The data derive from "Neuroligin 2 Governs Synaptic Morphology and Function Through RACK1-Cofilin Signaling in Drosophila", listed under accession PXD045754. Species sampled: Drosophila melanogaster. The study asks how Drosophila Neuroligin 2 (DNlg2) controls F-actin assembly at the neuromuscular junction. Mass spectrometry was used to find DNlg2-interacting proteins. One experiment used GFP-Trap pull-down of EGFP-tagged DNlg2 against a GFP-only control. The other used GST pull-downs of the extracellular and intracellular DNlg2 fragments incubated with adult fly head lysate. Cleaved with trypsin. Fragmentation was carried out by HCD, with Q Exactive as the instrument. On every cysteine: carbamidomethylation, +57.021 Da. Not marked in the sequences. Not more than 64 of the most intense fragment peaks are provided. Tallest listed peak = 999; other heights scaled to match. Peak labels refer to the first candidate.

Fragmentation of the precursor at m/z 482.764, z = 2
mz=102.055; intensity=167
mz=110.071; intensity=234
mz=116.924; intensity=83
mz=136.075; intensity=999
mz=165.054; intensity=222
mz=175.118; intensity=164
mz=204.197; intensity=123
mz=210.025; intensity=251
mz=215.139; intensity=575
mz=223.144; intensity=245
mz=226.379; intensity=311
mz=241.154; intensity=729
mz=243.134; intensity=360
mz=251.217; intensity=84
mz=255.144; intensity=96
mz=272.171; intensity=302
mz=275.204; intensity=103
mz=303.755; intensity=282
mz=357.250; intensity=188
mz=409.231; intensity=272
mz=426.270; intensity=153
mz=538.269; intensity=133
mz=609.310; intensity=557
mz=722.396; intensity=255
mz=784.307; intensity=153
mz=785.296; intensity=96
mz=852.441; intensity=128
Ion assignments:
| m/z | ion |
|---|---|
| 175.118 | y1 |
| 272.171 | y2 |
| 409.231 | y3 |
| 538.269 | y4 |
| 609.310 | y5 |
| 722.396 | y6 |
| 243.134 | b2 |
| 255.144 | y2-NH3 |
| 215.139 | a2 |
| 102.055 | immonium E |
| 110.071 | immonium H |
Best candidate: LEIAEHPR [0.99]
Mods: none; Cleavages seen: 6 of 7; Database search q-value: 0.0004